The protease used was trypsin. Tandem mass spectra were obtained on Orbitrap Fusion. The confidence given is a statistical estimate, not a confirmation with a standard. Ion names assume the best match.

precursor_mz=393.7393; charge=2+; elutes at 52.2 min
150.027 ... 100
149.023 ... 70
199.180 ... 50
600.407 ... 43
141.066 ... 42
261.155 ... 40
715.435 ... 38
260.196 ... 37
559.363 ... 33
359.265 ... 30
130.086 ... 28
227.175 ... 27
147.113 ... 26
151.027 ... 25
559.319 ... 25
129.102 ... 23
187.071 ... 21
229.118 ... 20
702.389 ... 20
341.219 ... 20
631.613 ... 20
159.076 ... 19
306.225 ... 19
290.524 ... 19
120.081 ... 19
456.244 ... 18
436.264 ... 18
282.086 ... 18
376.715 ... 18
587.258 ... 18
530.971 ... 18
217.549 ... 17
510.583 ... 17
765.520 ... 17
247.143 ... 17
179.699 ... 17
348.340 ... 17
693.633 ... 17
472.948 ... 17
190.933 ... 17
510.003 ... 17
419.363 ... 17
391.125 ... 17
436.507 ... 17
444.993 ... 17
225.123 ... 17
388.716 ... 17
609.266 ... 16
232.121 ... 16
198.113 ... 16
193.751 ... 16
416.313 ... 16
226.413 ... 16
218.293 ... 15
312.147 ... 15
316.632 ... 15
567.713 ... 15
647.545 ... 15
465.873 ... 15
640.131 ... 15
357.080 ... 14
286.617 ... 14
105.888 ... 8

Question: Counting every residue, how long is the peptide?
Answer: A total of 7 residues.

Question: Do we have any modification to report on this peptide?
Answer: No modifications to list.

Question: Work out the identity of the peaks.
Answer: 129.102 = y1-H2O+, 130.086 = y1-NH3+, 147.113 = y1+, 159.076 = a2+, 187.071 = b2+, 260.196 = y2+, 359.265 = y3+, 600.407 = y5+, 715.435 = y6+

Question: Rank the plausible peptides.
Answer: {"ADLQVLK": 0.95}

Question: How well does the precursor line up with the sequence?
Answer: Calculation gives m/z 393.7396, hence an error of -0.8 ppm.